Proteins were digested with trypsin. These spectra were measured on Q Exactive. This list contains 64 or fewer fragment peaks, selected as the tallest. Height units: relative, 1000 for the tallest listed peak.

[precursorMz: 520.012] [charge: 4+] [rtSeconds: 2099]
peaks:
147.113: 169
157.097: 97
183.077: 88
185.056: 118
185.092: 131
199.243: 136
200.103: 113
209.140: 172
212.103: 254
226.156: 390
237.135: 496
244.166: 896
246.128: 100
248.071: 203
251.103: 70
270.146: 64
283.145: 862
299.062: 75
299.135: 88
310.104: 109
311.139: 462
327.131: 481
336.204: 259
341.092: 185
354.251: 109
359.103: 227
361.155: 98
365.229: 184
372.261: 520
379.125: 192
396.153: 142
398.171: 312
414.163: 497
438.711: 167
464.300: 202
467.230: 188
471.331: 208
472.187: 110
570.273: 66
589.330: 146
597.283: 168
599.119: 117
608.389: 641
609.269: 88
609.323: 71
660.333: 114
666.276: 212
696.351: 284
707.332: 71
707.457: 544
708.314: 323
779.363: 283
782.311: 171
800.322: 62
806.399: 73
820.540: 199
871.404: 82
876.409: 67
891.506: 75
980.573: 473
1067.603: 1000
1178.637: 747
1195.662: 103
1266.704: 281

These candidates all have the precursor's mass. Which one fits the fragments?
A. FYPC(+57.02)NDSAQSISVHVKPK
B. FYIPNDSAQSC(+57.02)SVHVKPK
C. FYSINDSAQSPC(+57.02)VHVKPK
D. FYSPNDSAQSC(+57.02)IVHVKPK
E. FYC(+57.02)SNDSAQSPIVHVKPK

D
b and y ions matched to peaks: 7 for A, 7 for B, 8 for C, 14 for D and 8 for E.

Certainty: high, 99%
Peak identities:
y1: 147.113
y2: 244.166
y3: 372.261
y4: 471.331
y5: 608.389
y6: 707.457
y7: 820.540
y8: 980.573
y9: 1067.603
y10: 1195.662
y11: 1266.704
b2: 311.139
b3: 398.171
b5: 609.269
y2-H2O: 226.156
y3-H2O: 354.251
y10-NH3: 1178.637
y10-H2O²⁺: 589.330
a2: 283.145
int. SP-CO: 157.097
int. SP: 185.092
int. AQ: 200.103
int. VH-CO: 209.140
int. PN: 212.103
int. VH: 237.135
int. SC(+57.02): 248.071
int. YS: 251.103
int. SPN: 299.135
int. PND: 327.131
int. VHV: 336.204
int. SC(+57.02)I: 361.155
int. HVK: 365.229
int. SPND: 414.163
int. VHVK: 464.300